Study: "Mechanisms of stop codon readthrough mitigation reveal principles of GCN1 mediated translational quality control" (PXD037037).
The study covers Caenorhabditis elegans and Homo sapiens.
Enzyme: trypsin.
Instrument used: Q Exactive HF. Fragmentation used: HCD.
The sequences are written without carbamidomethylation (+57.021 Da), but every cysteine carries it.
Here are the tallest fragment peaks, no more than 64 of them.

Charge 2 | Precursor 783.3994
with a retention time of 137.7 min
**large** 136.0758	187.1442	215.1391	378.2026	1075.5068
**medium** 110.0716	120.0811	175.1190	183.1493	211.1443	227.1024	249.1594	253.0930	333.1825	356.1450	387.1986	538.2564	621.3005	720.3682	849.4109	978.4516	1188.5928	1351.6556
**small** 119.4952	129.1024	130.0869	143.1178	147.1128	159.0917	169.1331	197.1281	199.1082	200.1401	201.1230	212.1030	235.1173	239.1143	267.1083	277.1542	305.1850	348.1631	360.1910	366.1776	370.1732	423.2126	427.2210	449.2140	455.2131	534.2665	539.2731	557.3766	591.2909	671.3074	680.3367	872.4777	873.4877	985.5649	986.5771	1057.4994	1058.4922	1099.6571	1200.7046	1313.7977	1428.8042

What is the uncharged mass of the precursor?
The calculation (m/z − 1.00728) × 2 returns 1564.784 Da.

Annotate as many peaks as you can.
175.1190 [y1], 387.1986 [y3], 534.2665 [y4], 621.3005 [y5], 720.3682 [y6], 849.4109 [y7], 978.4516 [y8], 1075.5068 [y9], 538.2564 [y9(2+)], 1188.5928 [y10], 1351.6556 [y11], 215.1391 [b2], 378.2026 [b3], 370.1732 [y3-NH3], 1057.4994 [y9-H2O], 197.1281 [b2-H2O], 360.1910 [b3-H2O], 187.1442 [a2], 183.1493 [LP-CO internal], 199.1082 [PE-CO internal], 211.1443 [LP internal], 227.1024 [PE internal], 249.1594 [LY-CO internal], 277.1542 [LY internal], 356.1450 [PEE internal], 455.2131 [PEEV internal], 120.0811 [imm F], 136.0758 [imm Y]

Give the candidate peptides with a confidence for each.
TLYLPEEVSFPDR
ID confidence: 99%
Alternatives: none in contention

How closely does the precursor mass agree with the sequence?
The theoretical value, m/z 783.3959, yields a relative error of +4.4 ppm.